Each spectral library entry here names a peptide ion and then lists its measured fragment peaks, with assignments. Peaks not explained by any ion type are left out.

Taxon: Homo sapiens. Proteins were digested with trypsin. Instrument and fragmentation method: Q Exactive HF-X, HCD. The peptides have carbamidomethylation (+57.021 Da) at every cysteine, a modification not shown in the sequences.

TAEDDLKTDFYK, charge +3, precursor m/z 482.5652
BEGIN PEAKS
801.415   122 "y6"
673.316   408 "y5"
672.818   261 "y11++"
637.304   208 "y10++"
628.294   132 "y10-H2O++"
572.777   171 "y9++"
515.270   79 "y8++"
457.246   104 "y3"
360.105   89 "int(EDD)"
342.096   88 "int(EDD-H2O)"
310.175   110 "y2"
201.087   148 "int(AE)"
173.092   393 "b2"
147.112   387 "y1"
145.097   769 "a2"
136.076   301 "Y immonium"
130.086   264 "y1-NH3"
129.102   999 "y1-H2O"
120.081   159 "F immonium"
102.055   89 "E immonium"
END PEAKS
Confidence: firm